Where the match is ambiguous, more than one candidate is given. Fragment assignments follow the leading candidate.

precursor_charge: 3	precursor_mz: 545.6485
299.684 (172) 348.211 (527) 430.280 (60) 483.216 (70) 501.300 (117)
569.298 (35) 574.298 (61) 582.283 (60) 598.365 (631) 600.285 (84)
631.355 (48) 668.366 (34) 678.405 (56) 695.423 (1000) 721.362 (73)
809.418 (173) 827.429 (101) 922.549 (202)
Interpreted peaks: 430.280 -> y4; 598.365 -> y6 +PA; 299.684 -> y6++; 695.423 -> y7 +P; 348.211 -> y7++; 922.549 -> y10 +GGL; 827.429 -> b10; 678.405 -> y7-NH3; 483.216 -> b6-H2O; 582.283 -> b7-H2O; 809.418 -> b10-H2O
Plausible peptides:
1. TGGLGDVLGGLPPALAAR: 90%
PTMs: none
Chemical formula: C72H123N21O22
Mass error: +5.2 ppm
Observed mass: 1633.924 Da

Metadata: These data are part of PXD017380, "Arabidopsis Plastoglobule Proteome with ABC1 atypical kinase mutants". organism=Arabidopsis thaliana. The digest was prepared with trypsin. The mass spectrometer used for acquisition was Q Exactive.